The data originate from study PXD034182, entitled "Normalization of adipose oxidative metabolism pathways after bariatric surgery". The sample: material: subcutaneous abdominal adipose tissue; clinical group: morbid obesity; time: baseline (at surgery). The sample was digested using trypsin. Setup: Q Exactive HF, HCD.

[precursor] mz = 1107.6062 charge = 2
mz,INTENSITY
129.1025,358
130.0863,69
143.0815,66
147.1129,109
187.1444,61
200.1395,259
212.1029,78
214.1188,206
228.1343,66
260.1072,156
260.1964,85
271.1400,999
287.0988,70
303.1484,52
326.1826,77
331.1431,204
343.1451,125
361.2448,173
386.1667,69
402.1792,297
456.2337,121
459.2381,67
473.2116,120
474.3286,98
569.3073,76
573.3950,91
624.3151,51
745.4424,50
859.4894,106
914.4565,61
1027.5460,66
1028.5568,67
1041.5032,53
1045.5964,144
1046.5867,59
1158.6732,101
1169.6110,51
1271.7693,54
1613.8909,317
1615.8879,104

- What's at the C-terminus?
  Lysine, symbol K.

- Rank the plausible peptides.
  1) [+43.0058]-VAGMAKPNMIISVNGDVITIK - highly likely, 90%

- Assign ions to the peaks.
  129.1025 -> y1-H2O; 130.0863 -> y1-NH3; 143.0815 -> b1; 147.1129 -> y1; 200.1395 -> int(AK); 212.1029 -> int(PN); 214.1188 -> b2; 260.1072 -> int(AGM); 260.1964 -> y2; 271.1400 -> b3; 287.0988 -> int(NGD); 331.1431 -> int(AGMA); 343.1451 -> int(PNM); 361.2448 -> y3; 386.1667 -> int(VNGD); 402.1792 -> b4; 474.3286 -> y4; 569.3073 -> int(PNMII); 573.3950 -> y5; 745.4424 -> y7; 859.4894 -> y8; 1028.5568 -> y10-NH3; 1045.5964 -> y10; 1158.6732 -> y11; 1169.6110 -> b11; 1613.8909 -> y15

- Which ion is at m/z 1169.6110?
  m/z 1169.6110 represents b11, namely the first 11 residues (VAGMAKPNMII), charge 1+.

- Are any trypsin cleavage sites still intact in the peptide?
  No.

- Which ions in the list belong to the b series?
  b1, b2, b3, b4 and b11.

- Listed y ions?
  y1, y2, y3, y4, y5, y7, y8, y10, y11 and y15.